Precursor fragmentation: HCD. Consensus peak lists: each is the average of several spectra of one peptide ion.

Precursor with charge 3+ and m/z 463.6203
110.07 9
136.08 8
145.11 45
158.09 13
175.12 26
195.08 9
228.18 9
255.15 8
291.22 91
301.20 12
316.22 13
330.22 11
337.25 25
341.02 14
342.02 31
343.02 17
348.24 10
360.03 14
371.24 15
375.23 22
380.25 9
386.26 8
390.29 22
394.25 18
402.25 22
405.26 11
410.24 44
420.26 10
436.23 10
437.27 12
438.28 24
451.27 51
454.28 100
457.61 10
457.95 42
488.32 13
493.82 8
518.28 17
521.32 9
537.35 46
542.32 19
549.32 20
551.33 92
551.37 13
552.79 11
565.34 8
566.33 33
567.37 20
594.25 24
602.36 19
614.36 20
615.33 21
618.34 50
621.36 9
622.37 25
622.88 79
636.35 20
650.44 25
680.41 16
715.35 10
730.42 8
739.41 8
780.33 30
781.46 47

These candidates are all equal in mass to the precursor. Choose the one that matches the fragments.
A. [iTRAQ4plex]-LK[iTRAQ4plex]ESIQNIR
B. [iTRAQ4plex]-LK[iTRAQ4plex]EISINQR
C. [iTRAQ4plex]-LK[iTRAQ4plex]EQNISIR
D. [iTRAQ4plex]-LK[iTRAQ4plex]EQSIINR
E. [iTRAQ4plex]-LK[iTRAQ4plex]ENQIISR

Choice C ([iTRAQ4plex]-LK[iTRAQ4plex]EQNISIR). Totals of matched b and y ions: 6 for A, 4 for B, 10 for C, 7 for D and 7 for E.

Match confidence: 0.99
What each peak is: b7²⁺ 551.33; b5²⁺ 451.27; tag ion 145.11; prec-NH3³⁺ 457.95; y8²⁺ 566.33; y1 175.12; y3 375.23; y5 602.36; b7-H2O²⁺ 542.32; b4²⁺ 394.25; y4 488.32; y1-NH3 158.09; b3²⁺ 330.22; prec-H2O³⁺ 457.61; y6 730.42